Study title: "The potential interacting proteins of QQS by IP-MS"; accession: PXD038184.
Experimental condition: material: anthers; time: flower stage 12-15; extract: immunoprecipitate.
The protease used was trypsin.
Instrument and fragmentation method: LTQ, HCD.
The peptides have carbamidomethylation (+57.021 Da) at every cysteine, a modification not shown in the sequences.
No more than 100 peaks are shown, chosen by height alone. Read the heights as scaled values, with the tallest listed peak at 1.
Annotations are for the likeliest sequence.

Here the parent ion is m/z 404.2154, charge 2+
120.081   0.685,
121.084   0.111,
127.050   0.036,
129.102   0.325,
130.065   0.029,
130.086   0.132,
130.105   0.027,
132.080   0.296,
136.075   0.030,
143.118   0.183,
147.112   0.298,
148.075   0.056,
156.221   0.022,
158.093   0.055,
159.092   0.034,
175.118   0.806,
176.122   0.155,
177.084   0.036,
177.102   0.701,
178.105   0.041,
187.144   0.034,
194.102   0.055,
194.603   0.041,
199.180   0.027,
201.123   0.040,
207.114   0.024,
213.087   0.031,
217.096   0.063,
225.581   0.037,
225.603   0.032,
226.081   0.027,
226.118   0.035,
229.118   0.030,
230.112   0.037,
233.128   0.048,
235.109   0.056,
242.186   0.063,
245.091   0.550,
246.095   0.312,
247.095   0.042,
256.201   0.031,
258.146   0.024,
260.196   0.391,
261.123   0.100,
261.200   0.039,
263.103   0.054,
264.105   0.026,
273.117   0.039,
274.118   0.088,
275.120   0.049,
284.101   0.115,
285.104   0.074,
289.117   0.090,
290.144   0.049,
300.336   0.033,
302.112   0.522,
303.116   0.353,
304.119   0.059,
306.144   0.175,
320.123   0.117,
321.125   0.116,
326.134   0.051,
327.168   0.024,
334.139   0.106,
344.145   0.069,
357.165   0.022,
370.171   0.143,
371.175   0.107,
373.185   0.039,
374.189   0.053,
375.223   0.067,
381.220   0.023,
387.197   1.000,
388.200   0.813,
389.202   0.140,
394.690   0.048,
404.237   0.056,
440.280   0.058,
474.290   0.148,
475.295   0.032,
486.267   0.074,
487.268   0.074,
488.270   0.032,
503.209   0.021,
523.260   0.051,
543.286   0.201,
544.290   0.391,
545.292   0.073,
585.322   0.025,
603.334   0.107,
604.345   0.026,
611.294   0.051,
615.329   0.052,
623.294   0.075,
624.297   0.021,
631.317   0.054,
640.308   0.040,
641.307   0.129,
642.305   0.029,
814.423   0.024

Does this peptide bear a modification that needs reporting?
The answer is no.

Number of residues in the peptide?
7 residues long.

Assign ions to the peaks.
147.112 (y1 +K), 260.196 (y2 +L), 375.223 (y3 +D), 474.290 (y4 +V), 263.103 (b2 +FD), 334.139 (b3 +A), 129.102 (y1-H2O), 130.086 (y1-NH3), 242.186 (y2-H2O), 245.091 (b2-H2O), 235.109 (a2), 306.144 (a3), 120.081 (immonium F), 121.084 (immonium F isotope), 130.105 (y1-H2O isotope), 261.200 (y2 isotope), 475.295 (y4 isotope)

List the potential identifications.
  FDAVDLK | probable
  GFEVIDK | outside chance

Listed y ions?
y1, y2, y3 and y4.

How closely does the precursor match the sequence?
That is an error of -1.5 ppm, since the calculated m/z is 404.2160.

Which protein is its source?
ABC transporter G family member 32 (ABCG32, O81016), residues 90 to 96.

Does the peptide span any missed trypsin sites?
No missed sites.